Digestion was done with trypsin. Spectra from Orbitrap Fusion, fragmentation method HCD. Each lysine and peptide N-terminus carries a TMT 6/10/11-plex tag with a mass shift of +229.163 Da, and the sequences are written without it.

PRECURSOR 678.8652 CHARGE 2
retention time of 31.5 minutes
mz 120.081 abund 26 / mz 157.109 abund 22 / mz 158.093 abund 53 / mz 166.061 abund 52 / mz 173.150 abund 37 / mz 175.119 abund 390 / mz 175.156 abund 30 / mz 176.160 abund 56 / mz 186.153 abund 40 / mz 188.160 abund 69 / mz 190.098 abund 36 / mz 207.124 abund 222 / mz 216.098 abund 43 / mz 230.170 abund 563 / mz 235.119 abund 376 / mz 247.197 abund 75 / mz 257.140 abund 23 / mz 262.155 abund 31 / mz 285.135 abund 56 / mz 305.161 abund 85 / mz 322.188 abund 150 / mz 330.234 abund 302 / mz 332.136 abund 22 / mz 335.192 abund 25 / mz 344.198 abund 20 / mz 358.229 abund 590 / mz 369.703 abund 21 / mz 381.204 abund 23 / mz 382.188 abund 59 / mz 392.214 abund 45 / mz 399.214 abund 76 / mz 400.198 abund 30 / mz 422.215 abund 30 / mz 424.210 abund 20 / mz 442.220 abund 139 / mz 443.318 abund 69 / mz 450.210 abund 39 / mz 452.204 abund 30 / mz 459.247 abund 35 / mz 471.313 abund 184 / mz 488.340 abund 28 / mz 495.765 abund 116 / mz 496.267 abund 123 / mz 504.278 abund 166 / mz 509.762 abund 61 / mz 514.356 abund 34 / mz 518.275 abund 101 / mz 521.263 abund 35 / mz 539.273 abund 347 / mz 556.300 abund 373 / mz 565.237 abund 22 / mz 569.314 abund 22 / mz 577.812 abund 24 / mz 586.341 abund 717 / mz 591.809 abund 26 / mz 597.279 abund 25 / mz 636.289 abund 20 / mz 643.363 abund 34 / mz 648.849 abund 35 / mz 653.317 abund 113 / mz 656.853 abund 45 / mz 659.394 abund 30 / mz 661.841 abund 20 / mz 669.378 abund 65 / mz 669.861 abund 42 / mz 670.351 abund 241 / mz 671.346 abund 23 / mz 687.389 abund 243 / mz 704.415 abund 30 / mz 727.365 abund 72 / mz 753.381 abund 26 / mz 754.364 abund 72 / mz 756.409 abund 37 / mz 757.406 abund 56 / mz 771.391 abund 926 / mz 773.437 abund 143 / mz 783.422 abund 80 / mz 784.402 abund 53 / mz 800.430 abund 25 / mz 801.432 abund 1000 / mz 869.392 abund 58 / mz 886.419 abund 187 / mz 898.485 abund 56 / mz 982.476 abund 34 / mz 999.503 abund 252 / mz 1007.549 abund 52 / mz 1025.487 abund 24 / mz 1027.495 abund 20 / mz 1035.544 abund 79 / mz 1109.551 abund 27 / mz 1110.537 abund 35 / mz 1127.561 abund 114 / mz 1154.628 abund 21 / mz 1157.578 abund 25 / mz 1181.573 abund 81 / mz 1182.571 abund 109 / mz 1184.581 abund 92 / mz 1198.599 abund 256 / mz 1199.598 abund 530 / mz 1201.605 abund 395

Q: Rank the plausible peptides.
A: QIDTNPHFR, probability 0.99

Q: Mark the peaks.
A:
120.081  imm F
157.109  y1-18
158.093  y1-17
175.119  y1
207.124  int(PH-28)
216.098  int(TN)
230.170  tag ion
235.119  int(PH)
257.140  int(HF-28)
285.135  int(HF)
305.161  y2-17
322.188  y2
330.234  a1
358.229  b1
382.188  int(PHF)
442.220  y3-17
443.318  a2
450.210  int(TNPH)
459.247  y3
471.313  b2
509.762  b7-17^2+
518.275  b7^2+
539.273  y4-17
556.300  y4
569.314  b3-17
586.341  b3
591.809  b8^2+
653.317  y5-17
659.394  a4
669.378  b4-18
669.861  prec-18^2+
687.389  b4
753.381  y6-18
754.364  y6-17
771.391  y6
773.437  a5
783.422  b5-18
784.402  b5-17
801.432  b5
869.392  y7-17
886.419  y7
898.485  b6
982.476  y8-17
999.503  y8
1007.549  a7
1035.544  b7

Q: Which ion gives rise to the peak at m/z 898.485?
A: For m/z 898.485, the assignment is b6: the first 6 residues (QIDTNP), charge 1+.

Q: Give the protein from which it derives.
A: Short stop, isoform H (shot, A1Z9J3), residues 587 to 595.

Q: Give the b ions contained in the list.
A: b1, b2, b3, b4, b5, b6, b7 and b8.

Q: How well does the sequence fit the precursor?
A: The mass error is +0.7 ppm, as the calculated m/z is 678.8647.